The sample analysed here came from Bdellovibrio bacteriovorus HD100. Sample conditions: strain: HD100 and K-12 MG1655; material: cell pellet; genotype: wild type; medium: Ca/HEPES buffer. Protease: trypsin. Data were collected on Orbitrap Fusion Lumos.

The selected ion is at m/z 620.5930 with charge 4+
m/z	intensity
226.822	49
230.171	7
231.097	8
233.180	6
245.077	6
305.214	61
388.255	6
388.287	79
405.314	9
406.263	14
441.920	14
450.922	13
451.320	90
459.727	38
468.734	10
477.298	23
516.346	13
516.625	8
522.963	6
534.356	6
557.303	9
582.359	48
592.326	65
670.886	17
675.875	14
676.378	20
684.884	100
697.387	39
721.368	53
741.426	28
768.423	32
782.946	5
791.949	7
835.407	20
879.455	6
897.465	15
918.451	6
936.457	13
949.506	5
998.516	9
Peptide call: (+304.21)-TADENTK(+304.21)LTEADMK(+304.21) [very strong]
PTMs: a TMTpro tag on the N-terminus, a TMTpro tag on K7 and a TMTpro tag on K14 | Formula: C87[13C]21H182N20[15N]6O36S | Precursor error: -1.1 ppm | Explained intensity: 72% | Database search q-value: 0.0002 | Source protein: Putative phosphoenolpyruvate carboxylase (Bd1052, Q6MP17) | Residues: 41-54 | Taxon: Bdellovibrio bacteriovorus | Stretches of unproven order: none
Peak labels:
- 231.097: int TE
- 245.077: int DE
- 305.214: whole tag
- 406.263: b1
- 451.320: y1
- 477.298: b2
- 516.346: int TK(+304.21)-H2O
- 534.356: int TK(+304.21)
- 582.359: y2
- 592.326: b3
- 675.875: b7-H2O++
- 676.378: b7-H2O++ M+1
- 684.884: b7++
- 697.387: y3
- 721.368: b4
- 741.426: b8++
- 768.423: y4
- 782.946: b9-H2O++
- 791.949: b9++
- 835.407: b5
- 879.455: y5-H2O
- 897.465: y5
- 918.451: b6-H2O
- 936.457: b6
- 949.506: b12++
- 998.516: y6